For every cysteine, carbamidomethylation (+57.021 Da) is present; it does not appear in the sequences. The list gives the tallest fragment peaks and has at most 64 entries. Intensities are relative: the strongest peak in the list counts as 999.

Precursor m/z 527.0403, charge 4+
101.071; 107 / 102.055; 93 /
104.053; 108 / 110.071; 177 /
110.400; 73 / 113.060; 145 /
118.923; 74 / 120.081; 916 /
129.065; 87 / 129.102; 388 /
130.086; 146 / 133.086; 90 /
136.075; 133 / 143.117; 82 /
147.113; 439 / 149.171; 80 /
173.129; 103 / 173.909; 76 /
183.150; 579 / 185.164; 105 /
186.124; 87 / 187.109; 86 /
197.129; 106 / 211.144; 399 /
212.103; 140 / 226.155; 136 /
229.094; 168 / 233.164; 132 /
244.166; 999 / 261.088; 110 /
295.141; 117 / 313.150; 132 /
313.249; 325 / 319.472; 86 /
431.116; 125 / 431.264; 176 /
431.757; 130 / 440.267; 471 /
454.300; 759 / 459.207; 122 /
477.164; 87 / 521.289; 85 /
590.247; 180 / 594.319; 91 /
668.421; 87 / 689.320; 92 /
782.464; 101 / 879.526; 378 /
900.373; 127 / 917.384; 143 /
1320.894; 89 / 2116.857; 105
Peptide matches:
#1 MEDTLVNNVPLPNTLPLPK (confidence 99%)
Mods: none
Mass error: +3.9 ppm
Explained intensity: 65%
Precursor neutral mass: 2104.132 Da
Fragment ions: 102.055 (immonium E); 104.053 (immonium M); 129.102 (y1-18); 130.086 (y1-17); 147.113 (y1); 183.150 (internal-PL-28); 197.129 (internal-VP); 211.144 (internal-PL); 212.103 (internal-PN); 226.155 (y2-18); 229.094 (internal-NN); 244.166 (y2); 261.088 (b2); 295.141 (internal-PNT-18); 313.150 (internal-PNT); 431.264 (y8-18(2+)); 431.757 (y8-17(2+)); 440.267 (y8(2+)); 454.300 (y4); 459.207 (internal-EDTL); 477.164 (b4); 590.247 (b5); 668.421 (y6); 689.320 (b6); 782.464 (y7); 879.526 (y8); 900.373 (b8-17)

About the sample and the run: The sample originates from Homo sapiens. Conditions of this sample: material: colorectal tissue, microdissected cells (FFPE); clinical group: cancer. The peptides result from digestion with trypsin. Ion dissociation was performed by HCD.